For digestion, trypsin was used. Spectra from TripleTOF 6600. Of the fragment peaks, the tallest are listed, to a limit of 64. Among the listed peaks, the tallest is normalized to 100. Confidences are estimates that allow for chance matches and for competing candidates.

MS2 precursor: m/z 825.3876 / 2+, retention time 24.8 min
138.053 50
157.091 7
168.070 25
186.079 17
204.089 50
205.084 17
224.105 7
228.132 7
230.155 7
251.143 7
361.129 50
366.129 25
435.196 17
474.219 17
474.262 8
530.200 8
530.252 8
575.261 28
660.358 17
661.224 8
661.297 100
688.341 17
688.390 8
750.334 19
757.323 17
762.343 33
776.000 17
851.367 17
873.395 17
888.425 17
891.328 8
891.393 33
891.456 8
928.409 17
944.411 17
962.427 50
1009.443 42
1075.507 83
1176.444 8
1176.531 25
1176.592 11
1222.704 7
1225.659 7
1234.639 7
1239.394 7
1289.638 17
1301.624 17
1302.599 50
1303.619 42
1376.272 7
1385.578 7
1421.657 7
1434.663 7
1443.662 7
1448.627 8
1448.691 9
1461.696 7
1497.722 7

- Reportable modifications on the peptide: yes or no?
  Yes, this peptide carries carbamidomethylation on C13.

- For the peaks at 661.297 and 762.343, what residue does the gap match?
  The distance between the peaks is 101.046, which fits the residue mass of threonine (T), 101.048.

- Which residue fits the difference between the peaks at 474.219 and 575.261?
  Taking the difference yields 101.042, in agreement with threonine (T), residue mass 101.048.

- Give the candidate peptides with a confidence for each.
  STGDLTLAETPEC[Carbamidomethyl]QK (prob. 99%)

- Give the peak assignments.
  b4 361.129, y3 435.196, b5 474.219, b6 575.261, a7 660.358, y5 661.297, b7 688.341, y6 762.343, b9 888.425, y7 891.393, y8-H2O 944.411, y8 962.427, y9 1075.507, y11 1289.638, y13-H2O 1443.662, y13 1461.696